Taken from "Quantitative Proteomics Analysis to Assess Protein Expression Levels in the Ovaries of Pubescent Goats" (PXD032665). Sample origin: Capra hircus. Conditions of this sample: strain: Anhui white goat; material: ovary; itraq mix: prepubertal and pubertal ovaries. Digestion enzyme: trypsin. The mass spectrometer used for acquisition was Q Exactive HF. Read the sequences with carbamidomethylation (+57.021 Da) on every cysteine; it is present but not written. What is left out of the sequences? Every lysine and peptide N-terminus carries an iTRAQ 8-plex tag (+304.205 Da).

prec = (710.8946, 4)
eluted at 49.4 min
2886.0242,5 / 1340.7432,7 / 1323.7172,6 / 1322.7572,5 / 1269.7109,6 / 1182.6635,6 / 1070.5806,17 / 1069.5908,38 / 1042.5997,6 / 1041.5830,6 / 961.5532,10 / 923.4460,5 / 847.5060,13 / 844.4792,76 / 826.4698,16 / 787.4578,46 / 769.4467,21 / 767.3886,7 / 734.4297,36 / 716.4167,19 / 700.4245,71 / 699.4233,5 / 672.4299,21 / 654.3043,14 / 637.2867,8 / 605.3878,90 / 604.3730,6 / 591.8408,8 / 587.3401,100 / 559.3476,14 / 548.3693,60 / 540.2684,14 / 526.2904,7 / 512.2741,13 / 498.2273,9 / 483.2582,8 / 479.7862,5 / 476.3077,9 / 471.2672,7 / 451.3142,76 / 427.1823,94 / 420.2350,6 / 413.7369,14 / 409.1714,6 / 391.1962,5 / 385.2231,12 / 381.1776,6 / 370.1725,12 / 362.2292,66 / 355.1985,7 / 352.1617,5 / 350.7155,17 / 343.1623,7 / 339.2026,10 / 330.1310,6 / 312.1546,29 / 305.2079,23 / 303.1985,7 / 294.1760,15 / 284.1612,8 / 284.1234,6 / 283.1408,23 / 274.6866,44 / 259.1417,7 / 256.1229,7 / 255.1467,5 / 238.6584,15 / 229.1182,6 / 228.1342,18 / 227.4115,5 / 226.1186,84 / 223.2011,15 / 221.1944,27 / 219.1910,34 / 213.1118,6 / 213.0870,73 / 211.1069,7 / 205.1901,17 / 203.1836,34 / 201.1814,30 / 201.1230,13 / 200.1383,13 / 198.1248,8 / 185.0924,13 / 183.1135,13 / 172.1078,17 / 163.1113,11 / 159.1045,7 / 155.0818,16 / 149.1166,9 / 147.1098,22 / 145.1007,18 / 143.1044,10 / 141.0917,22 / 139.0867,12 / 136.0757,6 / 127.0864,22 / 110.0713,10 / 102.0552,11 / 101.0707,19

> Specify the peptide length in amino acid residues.
22 residues.

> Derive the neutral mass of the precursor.
With 1.00728 as the proton mass, (m/z − 1.00728) × 4 = 2839.549 Da.

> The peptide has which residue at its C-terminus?
Lysine, i.e. K.

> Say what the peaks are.
101.0707 imm. Q | 102.0552 imm. E | 127.0864 internal-GP-CO | 155.0818 internal-GP | 183.1135 internal-IS-H2O | 185.0924 internal-PD-CO | 200.1383 internal-LN-CO | 201.1230 internal-IS | 213.0870 internal-PD | 226.1186 internal-PQ | 228.1342 internal-LN | 229.1182 internal-DL | 274.6866 y2^2+ | 284.1234 internal-APD | 303.1985 y3^2+ | 305.2079 tag ion | 312.1546 internal-PDV | 339.2026 internal-PQI | 362.2292 b1 | 370.1725 internal-SGPQ | 427.1823 internal-PDVD | 451.3142 y1 | 548.3693 y2 | 559.3476 a3 | 587.3401 b3 | 605.3878 y3 | 654.3043 internal-PDVDLN | 672.4299 a4 | 700.4245 b4 | 716.4167 y4-H2O | 734.4297 y4 | 769.4467 b5-H2O | 787.4578 b5 | 826.4698 b6-H2O | 844.4792 b6 | 847.5060 y5 | 961.5532 y6 | 1069.5908 b8 | 1182.6635 b9 | 1269.7109 b10 | 1323.7172 b11-NH3 | 1340.7432 b11

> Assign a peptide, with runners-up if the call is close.
GPQISGPQISAPDVDLNLEGPK (firm)

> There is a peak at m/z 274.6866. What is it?
Identity of m/z 274.6866: y2^2+ - the last 2 residues (PK), charge 2+.